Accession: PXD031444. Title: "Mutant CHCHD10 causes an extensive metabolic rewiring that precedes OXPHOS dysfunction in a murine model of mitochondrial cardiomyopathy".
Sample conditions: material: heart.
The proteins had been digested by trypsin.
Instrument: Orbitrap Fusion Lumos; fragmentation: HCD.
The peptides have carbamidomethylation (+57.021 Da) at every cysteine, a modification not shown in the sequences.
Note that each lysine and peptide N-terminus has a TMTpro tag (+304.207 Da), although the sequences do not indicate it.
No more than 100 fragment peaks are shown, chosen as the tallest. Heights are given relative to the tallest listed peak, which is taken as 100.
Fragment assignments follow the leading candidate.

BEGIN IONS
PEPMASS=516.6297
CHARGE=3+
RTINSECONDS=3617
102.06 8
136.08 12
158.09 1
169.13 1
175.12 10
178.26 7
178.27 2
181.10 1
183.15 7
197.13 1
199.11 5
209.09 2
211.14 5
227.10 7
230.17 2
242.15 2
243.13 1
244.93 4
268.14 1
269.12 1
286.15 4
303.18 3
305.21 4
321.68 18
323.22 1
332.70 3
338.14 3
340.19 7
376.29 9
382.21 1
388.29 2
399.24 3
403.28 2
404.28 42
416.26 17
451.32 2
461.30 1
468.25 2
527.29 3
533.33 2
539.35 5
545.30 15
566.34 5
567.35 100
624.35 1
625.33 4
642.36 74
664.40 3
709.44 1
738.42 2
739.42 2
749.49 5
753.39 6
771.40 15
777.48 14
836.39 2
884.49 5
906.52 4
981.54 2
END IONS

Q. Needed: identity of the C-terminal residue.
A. It is arginine (R).

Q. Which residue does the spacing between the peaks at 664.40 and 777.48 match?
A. The peaks are 113.08 apart, matching leucine or isoleucine (L/I) with residue mass 113.08.

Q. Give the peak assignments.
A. 102.06 (Imm-E), 136.08 (Imm-Y), 158.09 (y1-NH3), 175.12 (y1), 183.15 (PL-CO internal), 199.11 (EP-CO internal), 209.09 (EP-H2O internal), 211.14 (PL internal), 227.10 (EP internal), 242.15 (LQ internal), 243.13 (LE internal), 286.15 (y2-NH3), 303.18 (y2), 305.21 (cleaved tag), 321.68 (y5^2), 340.19 (PLE internal), 376.29 (a1), 399.24 (y3-NH3), 404.28 (b1), 416.26 (y3), 468.25 (PELQ internal), 527.29 (y4-H2O), 539.35 (a2), 545.30 (y4), 567.35 (b2), 624.35 (y5-H2O), 625.33 (y5-NH3), 642.36 (y5), 664.40 (b3), 749.49 (a4), 753.39 (y6-H2O), 771.40 (y6), 777.48 (b4), 884.49 (y7), 906.52 (b5), 981.54 (y8)

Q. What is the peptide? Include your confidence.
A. VYPLEPELQR
Confidence: confident, 99%

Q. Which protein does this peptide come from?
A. Acyl-CoA dehydrogenase family member 10 (Acad10, Q8K370), residues 678 to 687 (not unique: other genes encoding it, 1).

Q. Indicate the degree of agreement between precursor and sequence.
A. The m/z calculates to 516.6299, so the error is -0.5 ppm.

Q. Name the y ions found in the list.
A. y1, y2, y3, y4, y5, y6, y7 and y8.